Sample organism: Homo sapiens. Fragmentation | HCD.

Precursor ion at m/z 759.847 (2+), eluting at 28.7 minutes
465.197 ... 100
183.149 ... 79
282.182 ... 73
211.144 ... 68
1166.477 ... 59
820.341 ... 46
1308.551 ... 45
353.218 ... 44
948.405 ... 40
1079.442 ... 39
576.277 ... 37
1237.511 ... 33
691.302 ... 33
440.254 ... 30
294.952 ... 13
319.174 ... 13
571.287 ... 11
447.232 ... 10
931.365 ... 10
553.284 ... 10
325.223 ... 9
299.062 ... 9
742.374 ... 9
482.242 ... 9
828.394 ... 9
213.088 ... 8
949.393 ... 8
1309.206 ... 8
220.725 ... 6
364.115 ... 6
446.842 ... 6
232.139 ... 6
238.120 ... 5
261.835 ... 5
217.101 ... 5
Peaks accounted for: y2+ = 232.139, y3+ = 319.174, y4+ = 447.232, y5+ = 576.277, y6+ = 691.302, y7+ = 820.341, y8+ = 948.405, y9+ = 1079.442, y10+ = 1166.477, y11+ = 1237.511, y12+ = 1308.551, b2+ = 211.144, b3+ = 282.182, b4+ = 353.218, b5+ = 440.254, b6+ = 571.287, b8+ = 828.394, y8-NH3+ = 931.365, b6-H2O+ = 553.284, a2+ = 183.149, a4+ = 325.223
What it could be:
* PLAASMQEDEQSGR - 99%
Mods: none | Formula: C60H99N19O25S | Theoretical neutral mass: 1517.6780 Da | Backbone bonds with an ion: 11 of 13 | Protein match: Vesicle-trafficking protein SEC22b (SEC22B, O75396) | Organism: Homo sapiens | Observed mass: 1517.679 Da | Stretches of unproven order: P1-L2, G13-R14